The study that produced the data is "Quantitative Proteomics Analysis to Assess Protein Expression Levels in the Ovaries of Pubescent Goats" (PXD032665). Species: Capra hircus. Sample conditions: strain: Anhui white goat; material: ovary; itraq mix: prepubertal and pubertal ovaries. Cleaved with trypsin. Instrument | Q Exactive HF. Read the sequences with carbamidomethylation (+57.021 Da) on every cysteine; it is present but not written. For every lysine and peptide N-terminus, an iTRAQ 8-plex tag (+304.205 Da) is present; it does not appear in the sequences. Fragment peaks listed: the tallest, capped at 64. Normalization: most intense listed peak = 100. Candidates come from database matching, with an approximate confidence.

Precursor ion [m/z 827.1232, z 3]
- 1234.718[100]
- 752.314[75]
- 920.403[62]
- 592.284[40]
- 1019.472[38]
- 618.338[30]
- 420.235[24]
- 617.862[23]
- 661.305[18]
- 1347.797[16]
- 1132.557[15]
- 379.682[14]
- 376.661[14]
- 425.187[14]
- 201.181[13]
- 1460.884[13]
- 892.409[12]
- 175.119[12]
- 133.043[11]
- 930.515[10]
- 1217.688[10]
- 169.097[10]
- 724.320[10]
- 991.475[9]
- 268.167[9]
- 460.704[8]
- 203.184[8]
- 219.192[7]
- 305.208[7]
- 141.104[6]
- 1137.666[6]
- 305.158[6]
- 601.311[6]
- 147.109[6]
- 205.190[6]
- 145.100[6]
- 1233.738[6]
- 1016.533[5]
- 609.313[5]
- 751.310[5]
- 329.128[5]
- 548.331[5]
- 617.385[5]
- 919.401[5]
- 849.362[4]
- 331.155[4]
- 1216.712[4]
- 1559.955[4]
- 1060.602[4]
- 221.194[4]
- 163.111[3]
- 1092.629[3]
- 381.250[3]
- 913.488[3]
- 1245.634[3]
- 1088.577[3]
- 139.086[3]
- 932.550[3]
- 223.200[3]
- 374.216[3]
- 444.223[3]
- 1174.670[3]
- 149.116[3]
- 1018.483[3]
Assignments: 133.04 is imm. C(cam) | 169.10 is int. PA | 175.12 is y1+ | 268.17 is int. PAV | 329.13 is int. CPA | 374.22 is y3+ | 381.25 is int. PAVL | 420.24 is b1+ | 444.22 is int. PFAQ | 592.28 is b3+ | 601.31 is y5-NH3+ | 617.86 is y8++ | 618.34 is y5+ | 724.32 is a4+ | 752.31 is b4+ | 849.36 is b5+ | 892.41 is a6+ | 920.40 is b6+ | 932.55 is int. PSKPFA | 991.48 is a7+ | 1019.47 is b7+ | 1132.56 is b8+ | 1137.67 is y7+ | 1216.71 is y8-H2O+ | 1217.69 is y8-NH3+ | 1234.72 is y8+ | 1245.63 is b9+ | 1347.80 is y9+ | 1460.88 is y10+ | 1559.96 is y11+
Possible peptides:
* DGDCPAVLIPSKPFAQR [99%]
Mass error: -1.5 ppm
Bonds covered: 12 of 16
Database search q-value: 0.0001